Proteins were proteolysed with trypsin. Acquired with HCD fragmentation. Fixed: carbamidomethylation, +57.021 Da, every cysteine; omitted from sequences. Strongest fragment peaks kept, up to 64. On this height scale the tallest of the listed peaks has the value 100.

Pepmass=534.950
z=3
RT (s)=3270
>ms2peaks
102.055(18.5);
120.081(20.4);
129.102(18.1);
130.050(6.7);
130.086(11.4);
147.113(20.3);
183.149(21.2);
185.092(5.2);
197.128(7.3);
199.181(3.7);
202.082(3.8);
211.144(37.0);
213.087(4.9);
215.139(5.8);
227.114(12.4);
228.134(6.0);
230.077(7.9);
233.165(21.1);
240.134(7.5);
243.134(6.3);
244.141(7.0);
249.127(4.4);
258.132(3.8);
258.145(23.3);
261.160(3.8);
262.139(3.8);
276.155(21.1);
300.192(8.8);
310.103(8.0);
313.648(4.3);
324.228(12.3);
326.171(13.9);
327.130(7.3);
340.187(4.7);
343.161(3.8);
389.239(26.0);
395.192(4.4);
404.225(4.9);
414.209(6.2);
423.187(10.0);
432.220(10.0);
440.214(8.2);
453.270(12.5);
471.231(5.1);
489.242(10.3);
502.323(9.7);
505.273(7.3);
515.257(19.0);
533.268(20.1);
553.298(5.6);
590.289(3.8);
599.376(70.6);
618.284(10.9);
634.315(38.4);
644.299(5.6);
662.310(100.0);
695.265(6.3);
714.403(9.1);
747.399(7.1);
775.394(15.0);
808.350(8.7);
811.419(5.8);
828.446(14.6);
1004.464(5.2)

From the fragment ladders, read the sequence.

Precursor m/z 534.950, charge 3+, neutral mass 1601.828 Da.

y ladder from the C-terminus, baseline water + proton = 19.018:
y1 147.113: +128.095 = K
y2 276.155: +129.042 = E
y3 389.239: +113.084 = L/I
y4 502.323: +113.084 = L/I
y5 599.376: +97.053 = P
y6 714.403: +115.027 = D
y7 828.446: +114.043 = N
From the last y ion up to MH+: 774.39 = a gap (residues unknown)

Beginning at a proton (1.007), read the b ions from the N-terminus:
b2 244.141: +243.134 = a gap that fits D + K, or R + S (order open)
b4 432.220: +188.079 = a gap that fits G + M, or S + T (order open)
b5 533.268: +101.048 = T
b6 662.310: +129.042 = E
b7 775.394: +113.084 = L/I
b9 1004.464: +229.070 = a gap that fits D + N (order open)

These singly charged ions give only part of the sequence: <243.134><188.079>TELNDPLLEK. Any L could be I.

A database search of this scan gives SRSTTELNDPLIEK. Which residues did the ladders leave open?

243.134 = SR (calculated 243.133)
188.079 = ST (calculated 188.080)
Total: 1601.826 Da calculated, 1601.828 Da from the precursor.

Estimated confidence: very high, 99%
Assignments: 662.310 is b(6); 599.376 is y(5); 634.315 is a(6); 211.144 is int. PL; 389.239 is y(3); 258.145 is y(2)-H2O; 183.149 is int. PL-CO; 276.155 is y(2); 147.113 is y(1); 533.268 is b(5); 515.257 is b(5)-H2O; 102.055 is immonium E; 129.102 is y(1)-H2O; 775.394 is b(7); 828.446 is y(7); 326.171 is int. DPL; 453.270 is int. PLIE; 227.114 is b(2)-NH3; 324.228 is int. PLI; 130.086 is y(1)-NH3; 432.220 is b(4); 502.323 is y(4); 714.403 is y(6); 300.192 is y(5)(2+); 440.214 is int. LNDP; 230.077 is int. ND; 505.273 is a(5); 327.130 is int. NDP; 747.399 is a(7); 244.141 is b(2); 243.134 is int. EL; 414.209 is b(4)-H2O; 228.134 is int. LN; 811.419 is y(7)-NH3; 215.139 is int. EL-CO; 644.299 is b(6)-H2O; 1004.464 is b(9); 185.092 is int. DP-CO; 213.087 is int. DP; 404.225 is a(4); 202.082 is int. ND-CO; 343.161 is int. LND; 258.132 is b(5)-H2O(2+)